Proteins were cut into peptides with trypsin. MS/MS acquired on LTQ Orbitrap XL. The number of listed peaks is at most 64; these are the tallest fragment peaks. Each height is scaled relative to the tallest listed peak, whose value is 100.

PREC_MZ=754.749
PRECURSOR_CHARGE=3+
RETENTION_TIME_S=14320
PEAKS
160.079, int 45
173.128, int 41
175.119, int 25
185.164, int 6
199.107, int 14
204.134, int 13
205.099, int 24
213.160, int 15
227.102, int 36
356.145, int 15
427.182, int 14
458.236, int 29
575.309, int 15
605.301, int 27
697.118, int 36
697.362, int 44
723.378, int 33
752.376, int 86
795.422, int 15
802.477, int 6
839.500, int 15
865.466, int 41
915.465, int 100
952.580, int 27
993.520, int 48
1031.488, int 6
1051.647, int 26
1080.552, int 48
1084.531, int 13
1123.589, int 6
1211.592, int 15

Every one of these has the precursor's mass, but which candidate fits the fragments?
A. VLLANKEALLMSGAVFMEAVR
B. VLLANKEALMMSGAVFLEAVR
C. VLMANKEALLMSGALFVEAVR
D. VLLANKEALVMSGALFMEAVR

D, i.e. VLLANKEALVMSGALFMEAVR.

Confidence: high, 99%
Annotation: y1 (175.119); a2 (185.164); b2 (213.160); y6 (752.376); b8 (839.500); y7 (865.466); b9 (952.580); y9 (993.520); b10 (1051.647); y10 (1080.552); y11 (1211.592)